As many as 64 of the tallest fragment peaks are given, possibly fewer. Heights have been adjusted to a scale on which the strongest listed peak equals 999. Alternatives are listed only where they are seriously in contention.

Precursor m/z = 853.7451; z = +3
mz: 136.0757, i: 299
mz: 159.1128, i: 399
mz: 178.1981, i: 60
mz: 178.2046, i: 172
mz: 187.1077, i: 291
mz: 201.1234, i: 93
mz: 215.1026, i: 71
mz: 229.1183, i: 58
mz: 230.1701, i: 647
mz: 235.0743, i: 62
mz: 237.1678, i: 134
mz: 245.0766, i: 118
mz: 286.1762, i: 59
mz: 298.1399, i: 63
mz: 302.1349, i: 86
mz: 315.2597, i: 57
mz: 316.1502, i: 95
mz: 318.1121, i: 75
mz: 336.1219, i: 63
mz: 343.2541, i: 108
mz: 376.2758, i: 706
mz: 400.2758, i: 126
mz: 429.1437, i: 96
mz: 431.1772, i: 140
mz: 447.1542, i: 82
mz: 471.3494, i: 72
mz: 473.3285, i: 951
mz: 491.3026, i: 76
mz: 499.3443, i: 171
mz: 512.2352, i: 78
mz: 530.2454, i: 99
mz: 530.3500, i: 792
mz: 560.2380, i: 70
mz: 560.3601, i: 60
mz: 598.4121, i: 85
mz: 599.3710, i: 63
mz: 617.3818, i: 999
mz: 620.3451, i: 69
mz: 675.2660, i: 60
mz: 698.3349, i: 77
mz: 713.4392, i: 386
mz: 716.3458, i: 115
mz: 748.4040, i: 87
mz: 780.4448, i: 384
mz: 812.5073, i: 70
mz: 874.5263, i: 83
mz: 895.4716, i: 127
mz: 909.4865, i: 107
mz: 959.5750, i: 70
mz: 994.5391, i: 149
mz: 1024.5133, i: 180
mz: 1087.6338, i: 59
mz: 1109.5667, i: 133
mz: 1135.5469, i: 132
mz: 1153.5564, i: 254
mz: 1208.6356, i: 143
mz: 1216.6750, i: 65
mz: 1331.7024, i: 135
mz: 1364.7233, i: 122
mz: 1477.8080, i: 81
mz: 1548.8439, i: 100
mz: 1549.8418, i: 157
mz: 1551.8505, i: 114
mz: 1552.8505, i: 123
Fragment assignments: 376.2758 is y1; 473.3285 is y2; 237.1678 is y2^2+; 530.3500 is y3; 617.3818 is y4; 780.4448 is y5; 909.4865 is y6; 1024.5133 is y7; 1153.5564 is y8; 187.1077 is b2; 286.1762 is b3; 716.3458 is b7; 599.3710 is y4-18; 1135.5469 is y8-18; 698.3349 is b7-18; 159.1128 is a2; 201.1234 is SL internal; 215.1026 is VD internal; 229.1183 is LD internal; 235.0743 is SM(+15.99) internal; 245.0766 is ED internal; 298.1399 is DSL-18 internal; 302.1349 is VDS internal; 316.1502 is DSL internal; 318.1121 is SM(+15.99)T-18 internal; 336.1219 is SM(+15.99)T internal; 431.1772 is DSLD internal; 136.0757 is immonium Y; 230.1701 is whole tag
Candidate peptides:
#1 SVVDSLDIESM(+15.99)TIEDEYSGPK(+229.16) - high, 99%
PTMs: oxidation on M11 and a TMT 6/10/11-plex tag on K21
Bonds covered: 11 of 20
From protein: Serine/threonine-protein phosphatase 5 (Ppp5c, Q60676)
Observed mass: 2558.213 Da
Stretches of unproven order: S1-V2, D4-D7, I8-I13

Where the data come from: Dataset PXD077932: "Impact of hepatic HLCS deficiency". The sample comes from Mus musculus. Peptides were produced with trypsin as the protease. Measured on Orbitrap Fusion Lumos (HCD).